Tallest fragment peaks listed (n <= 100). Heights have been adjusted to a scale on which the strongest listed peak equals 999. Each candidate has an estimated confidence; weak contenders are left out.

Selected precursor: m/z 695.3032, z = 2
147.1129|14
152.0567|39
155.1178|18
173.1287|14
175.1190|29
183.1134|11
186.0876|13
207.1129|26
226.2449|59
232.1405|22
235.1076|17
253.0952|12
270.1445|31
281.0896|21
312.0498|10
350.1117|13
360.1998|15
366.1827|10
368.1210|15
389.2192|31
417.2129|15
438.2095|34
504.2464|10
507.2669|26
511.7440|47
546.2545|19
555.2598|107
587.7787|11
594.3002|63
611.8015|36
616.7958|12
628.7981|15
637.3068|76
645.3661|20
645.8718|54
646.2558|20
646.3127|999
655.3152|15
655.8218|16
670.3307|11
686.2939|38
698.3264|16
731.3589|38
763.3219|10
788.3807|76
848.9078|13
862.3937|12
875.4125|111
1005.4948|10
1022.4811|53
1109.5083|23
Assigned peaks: 175.12 = y_1 +R | 232.14 = y_2 +G | 360.20 = y_3 +Q | 507.27 = y_4 +F | 594.30 = y_5 +S | 731.36 = y_6 +H | 366.18 = y_6 2+ | 788.38 = y_7 +G | 875.41 = y_8 +S | 438.21 = y_8 2+ | 1022.48 = y_9 +F | 511.74 = y_9 2+ | 1109.51 = y_10 +S | 555.26 = y_10 2+ | 611.80 = y_11 2+ +L | 281.09 = b_2 +S[Phospho]L | 368.12 = b_3 +S | 546.25 = y_10-H2O 2+ | 183.11 = b_2-H3PO4 | 270.14 = b_3-H3PO4 | 350.11 = b_3-H2O | 417.21 = b_4-H3PO4 | 504.25 = b_5-H3PO4 | 698.33 = b_7-H3PO4 | 253.10 = a_2 | 646.31 = p-H3PO4 2+ | 686.29 = p-H2O 2+ | 186.09 = QG internal | 207.11 = SF-CO internal | 235.11 = SF internal
Rank 1: S[Phospho]LSFSGHSFQGR (99%)
Modified residues: phosphorylation on S1 | Elemental formula: C57H85N18O21P | Calculated mass: 1388.5874 Da | Intensity explained: 80% | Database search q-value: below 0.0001

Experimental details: Biological source: Arabidopsis thaliana. The sample: strain: Col-0; genotype: wild type; material: shoot; treatment: abscisic acid (ABA); dose: 50 µM; time: 90 min; extract: phosphopeptide enrichment (HAMMOC). Digestion of the proteins employed trypsin. Data were collected with HCD fragmentation on Q Exactive.